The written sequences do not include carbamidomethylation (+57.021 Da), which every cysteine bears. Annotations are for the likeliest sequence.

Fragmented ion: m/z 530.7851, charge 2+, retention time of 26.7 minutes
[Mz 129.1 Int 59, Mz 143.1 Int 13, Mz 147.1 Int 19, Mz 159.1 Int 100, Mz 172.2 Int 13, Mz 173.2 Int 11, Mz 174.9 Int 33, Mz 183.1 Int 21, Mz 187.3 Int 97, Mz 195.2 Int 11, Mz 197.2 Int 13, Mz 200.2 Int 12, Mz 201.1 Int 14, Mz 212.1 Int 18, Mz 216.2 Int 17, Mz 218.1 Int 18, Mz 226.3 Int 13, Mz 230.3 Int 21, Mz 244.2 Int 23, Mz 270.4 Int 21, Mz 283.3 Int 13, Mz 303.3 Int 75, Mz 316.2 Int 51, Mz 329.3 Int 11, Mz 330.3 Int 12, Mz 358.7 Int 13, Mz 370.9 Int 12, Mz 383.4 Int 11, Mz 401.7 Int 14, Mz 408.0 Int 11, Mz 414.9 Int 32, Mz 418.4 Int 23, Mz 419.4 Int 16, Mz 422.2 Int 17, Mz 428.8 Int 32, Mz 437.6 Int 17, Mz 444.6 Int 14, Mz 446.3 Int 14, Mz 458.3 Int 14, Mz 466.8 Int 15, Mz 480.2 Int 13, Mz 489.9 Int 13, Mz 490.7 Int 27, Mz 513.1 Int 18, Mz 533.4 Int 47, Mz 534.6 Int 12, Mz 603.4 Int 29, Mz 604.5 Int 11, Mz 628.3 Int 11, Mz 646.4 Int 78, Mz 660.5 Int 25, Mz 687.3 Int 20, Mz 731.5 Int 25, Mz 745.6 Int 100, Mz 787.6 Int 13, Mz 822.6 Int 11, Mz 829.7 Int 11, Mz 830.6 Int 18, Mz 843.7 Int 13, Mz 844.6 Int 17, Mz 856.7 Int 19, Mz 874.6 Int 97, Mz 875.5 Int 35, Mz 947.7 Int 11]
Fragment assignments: 174.9 y1 +R, 303.3 y2 +K, 418.4 y3 +D, 533.4 y4 +D, 646.4 y5 +L, 745.6 y6 +V, 874.6 y7 +E, 187.3 b2 +SV, 316.2 b3 +E, 159.1 a2, 534.6 y4 M+1, 875.5 y7 M+1
Possible identities:
  SVEVLDDKR [0.99]
Modified residues: none
Molecular formula: C44H77N13O17
Mass error: -0.4 ppm
Intensity explained: 46%
Bonds covered: 7 of 8
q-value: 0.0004
Taxon: Deinococcus radiodurans
Precursor neutral mass: 1059.556 Da
Order not fixed by the main ion series: S1-V2

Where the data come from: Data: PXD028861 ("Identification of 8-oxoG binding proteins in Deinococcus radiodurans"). The sample comes from Deinococcus radiodurans R1 = ATCC 13939 = DSM 20539. Conditions of this sample: strain: R1 (ATCC 13939); material: whole-cell lysate; genotype: wild type; treatment: 8-oxoG-modified RNA bait; medium: TGY; time: harvested at OD600 0.8; extract: RNA affinity pull-down eluate. Proteins were proteolysed with trypsin. Fragmentation method: HCD. MS2 resolution: low (0.5 m/z tolerance).